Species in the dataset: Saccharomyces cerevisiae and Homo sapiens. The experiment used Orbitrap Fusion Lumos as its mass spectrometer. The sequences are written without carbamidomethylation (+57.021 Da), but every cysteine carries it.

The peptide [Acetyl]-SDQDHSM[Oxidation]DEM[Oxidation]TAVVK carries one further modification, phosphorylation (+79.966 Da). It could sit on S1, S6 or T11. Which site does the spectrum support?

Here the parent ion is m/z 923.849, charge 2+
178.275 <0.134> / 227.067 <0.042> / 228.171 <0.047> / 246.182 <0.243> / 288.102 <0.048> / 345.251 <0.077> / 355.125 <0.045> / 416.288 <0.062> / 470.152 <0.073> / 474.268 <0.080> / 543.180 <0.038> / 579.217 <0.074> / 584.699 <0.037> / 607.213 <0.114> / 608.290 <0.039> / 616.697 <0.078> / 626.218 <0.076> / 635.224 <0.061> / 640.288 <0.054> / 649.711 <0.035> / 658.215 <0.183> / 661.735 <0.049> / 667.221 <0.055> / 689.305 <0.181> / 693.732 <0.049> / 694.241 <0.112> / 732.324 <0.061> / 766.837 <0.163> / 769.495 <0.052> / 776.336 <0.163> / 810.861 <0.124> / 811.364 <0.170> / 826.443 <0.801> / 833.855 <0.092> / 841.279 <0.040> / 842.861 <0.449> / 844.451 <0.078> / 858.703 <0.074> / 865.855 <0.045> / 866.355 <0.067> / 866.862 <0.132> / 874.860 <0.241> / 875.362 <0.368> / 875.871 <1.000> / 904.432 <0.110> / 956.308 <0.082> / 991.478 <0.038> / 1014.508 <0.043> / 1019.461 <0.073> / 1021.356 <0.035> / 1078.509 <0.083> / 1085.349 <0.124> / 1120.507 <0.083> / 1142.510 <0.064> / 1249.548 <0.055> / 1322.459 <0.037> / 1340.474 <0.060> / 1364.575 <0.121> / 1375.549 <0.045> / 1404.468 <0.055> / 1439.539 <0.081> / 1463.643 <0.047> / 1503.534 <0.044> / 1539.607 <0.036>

The modified site is S1, giving [Acetyl]-S[Phospho]DQDHSM[Oxidation]DEM[Oxidation]TAVVK. Ion evidence (y11++ at 640.288 and y10 at 1142.510) fits S1, not S6. Supporting ion data: y11++ at 640.288 and y10 at 1142.510. Fit: S1, not T11.

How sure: firm
Peak labels: b2-H3PO4 227.067, y2-H2O 228.171, y2 246.182, y3 345.251, b3-H3PO4 355.125, y4 416.288, b4-H3PO4 470.152, b9-H3PO4++ 543.180, b5-H3PO4 607.213, y11-CH4SO++ 608.290, b10-H3PO4++ 616.697, y11++ 640.288, b11-H3PO4++ 667.221, b6-H3PO4 694.241, b7-H3PO4 841.279, y8-CH4SO 844.451, parent-H3PO4++ 874.860, parent-H3PO4++ M+1 875.362, b8-H3PO4 956.308, y9-CH4SO 991.478, y10-CH4SO 1078.509, b9-H3PO4 1085.349, y10 1142.510, b12-H3PO4 1404.468, b13-H3PO4 1503.534